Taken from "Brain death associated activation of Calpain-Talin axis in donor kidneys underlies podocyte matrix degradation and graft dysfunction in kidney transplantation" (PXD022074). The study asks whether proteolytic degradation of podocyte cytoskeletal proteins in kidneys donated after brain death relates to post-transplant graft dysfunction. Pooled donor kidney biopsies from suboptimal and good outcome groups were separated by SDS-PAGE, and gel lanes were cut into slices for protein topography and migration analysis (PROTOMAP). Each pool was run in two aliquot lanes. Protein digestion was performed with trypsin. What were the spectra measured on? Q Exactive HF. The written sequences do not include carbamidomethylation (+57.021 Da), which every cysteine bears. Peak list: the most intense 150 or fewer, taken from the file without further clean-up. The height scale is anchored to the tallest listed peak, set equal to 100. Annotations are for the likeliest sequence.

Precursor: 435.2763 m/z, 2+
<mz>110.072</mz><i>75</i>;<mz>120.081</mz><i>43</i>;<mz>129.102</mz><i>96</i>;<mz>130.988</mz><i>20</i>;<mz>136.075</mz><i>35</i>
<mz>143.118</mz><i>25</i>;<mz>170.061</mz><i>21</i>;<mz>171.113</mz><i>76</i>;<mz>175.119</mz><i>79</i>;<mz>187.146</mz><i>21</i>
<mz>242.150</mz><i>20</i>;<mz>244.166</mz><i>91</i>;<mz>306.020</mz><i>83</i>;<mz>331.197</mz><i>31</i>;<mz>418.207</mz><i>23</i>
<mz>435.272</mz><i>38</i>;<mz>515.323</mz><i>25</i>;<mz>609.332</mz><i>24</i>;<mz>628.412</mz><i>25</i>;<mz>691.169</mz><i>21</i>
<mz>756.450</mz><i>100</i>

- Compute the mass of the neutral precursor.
  868.538 Da, which is the difference m/z − 1.00728 multiplied by 2.

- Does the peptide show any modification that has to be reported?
  No.

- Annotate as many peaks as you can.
  y2 +PK = 244.166 | y3 +S = 331.197 | y5 +AL = 515.323 | y6 +L = 628.412 | b2 +LG = 171.113 | b3 +A = 242.150 | y1-H2O = 129.102 | a2 = 143.118

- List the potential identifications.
  LGALALSPK - 0.99